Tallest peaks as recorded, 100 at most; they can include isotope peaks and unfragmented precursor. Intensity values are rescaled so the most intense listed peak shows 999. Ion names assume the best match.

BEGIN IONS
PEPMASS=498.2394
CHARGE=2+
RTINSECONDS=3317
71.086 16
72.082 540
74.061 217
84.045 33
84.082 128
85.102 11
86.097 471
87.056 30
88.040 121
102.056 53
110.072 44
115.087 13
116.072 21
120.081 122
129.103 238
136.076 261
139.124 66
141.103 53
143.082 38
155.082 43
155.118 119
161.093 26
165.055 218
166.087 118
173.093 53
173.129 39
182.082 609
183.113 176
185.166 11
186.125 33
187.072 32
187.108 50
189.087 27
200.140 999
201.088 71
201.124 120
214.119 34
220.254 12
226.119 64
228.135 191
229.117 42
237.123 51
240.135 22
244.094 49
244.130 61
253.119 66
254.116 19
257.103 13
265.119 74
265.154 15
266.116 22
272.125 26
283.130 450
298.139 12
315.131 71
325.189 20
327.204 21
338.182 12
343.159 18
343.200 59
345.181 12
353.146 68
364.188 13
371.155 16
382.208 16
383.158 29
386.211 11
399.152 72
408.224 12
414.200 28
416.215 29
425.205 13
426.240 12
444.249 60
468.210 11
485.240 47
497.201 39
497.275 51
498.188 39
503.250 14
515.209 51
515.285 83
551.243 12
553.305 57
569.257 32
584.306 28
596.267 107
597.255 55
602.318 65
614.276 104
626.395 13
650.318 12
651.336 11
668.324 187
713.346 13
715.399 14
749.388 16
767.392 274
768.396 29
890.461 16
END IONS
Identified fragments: [(182.082, "y1 +Y"), (283.130, "y2 +T"), (201.088, "b2 +EA"), (272.125, "b3 +A"), (515.209, "b5 +EN"), (614.276, "b6 +V"), (713.346, "b7 +V"), (265.119, "y2-H2O"), (364.188, "y3-H2O"), (254.116, "b3-H2O"), (383.158, "b4-H2O"), (596.267, "b6-H2O"), (597.255, "b6-NH3"), (102.056, "a1"), (173.093, "a2"), (244.130, "a3"), (315.131, "int. AEN"), (343.159, "int. ENV"), (414.200, "int. AENV"), (72.082, "imm(V)"), (74.061, "imm(T)"), (84.045, "imm(E-H2O)"), (87.056, "imm(N)"), (136.076, "imm(Y)")]
Match: EAAENVVTY (prob. 0.99)
Molecular formula: C43H66N10O17
Calculated monoisotopic mass: 994.4607 Da
Mass error: +3.5 ppm
Intensity explained: 35%
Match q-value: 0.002
Residues whose order the peaks leave open: E1-A2, E4-N5

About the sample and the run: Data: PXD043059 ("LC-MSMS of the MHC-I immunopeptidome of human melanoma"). Sample source (organism): Homo sapiens. Sample details: extract: MHC class I immunoprecipitated peptides. Prep note: protease digestion skipped. Spectrometer: orbitrap.